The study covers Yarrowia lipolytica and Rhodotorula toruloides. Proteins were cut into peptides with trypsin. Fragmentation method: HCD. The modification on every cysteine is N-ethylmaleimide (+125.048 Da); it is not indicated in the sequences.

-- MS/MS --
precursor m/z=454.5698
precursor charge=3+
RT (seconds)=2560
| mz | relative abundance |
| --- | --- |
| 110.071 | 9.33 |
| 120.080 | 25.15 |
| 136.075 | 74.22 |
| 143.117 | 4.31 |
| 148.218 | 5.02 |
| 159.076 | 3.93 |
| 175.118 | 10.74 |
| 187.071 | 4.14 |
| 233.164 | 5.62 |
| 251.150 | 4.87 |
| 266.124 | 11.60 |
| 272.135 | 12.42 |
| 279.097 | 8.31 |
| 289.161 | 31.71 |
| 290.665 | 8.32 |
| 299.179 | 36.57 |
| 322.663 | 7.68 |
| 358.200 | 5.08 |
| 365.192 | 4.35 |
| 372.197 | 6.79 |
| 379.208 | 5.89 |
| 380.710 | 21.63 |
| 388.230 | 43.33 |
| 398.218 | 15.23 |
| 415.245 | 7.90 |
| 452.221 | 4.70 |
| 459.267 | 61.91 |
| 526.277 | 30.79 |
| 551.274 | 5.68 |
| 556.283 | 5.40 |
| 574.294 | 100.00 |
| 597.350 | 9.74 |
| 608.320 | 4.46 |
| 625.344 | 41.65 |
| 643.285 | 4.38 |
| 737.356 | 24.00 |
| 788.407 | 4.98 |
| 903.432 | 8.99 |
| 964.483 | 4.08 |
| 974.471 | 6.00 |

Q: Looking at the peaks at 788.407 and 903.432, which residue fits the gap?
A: The gap amounts to 115.025; the matching residue is aspartate (D) at residue mass 115.027.

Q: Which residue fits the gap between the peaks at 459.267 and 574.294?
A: gap=115.027; residue=aspartate (D); residue mass=115.027

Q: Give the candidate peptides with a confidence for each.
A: FLHQVYDAVNR
Posterior probability: 99%

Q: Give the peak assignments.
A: y1 at 175.118, y2 at 289.161, y3 at 388.230, y4 at 459.267, y5 at 574.294, y6 at 737.356, y8 at 964.483, y9^2 at 551.274, b3 at 398.218, b4 at 526.277, b5 at 625.344, b6 at 788.407, b7 at 903.432, b7^2 at 452.221, b8 at 974.471, y2-NH3 at 272.135, y5-H2O at 556.283, b5-NH3 at 608.320, a2 at 233.164, a5 at 597.350, int. DA-CO at 159.076, int. DA at 187.071, int. LH at 251.150, int. HQ at 266.124, int. YD at 279.097, int. HQV at 365.192, int. LHQ at 379.208, imm H at 110.071, imm F at 120.080, imm Y at 136.075

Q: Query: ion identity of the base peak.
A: m/z 574.294 is labelled y5, which refers to the last 5 residues (DAVNR), charge 1+.

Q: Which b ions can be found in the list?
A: b3, b4, b5, b6, b7 and b8.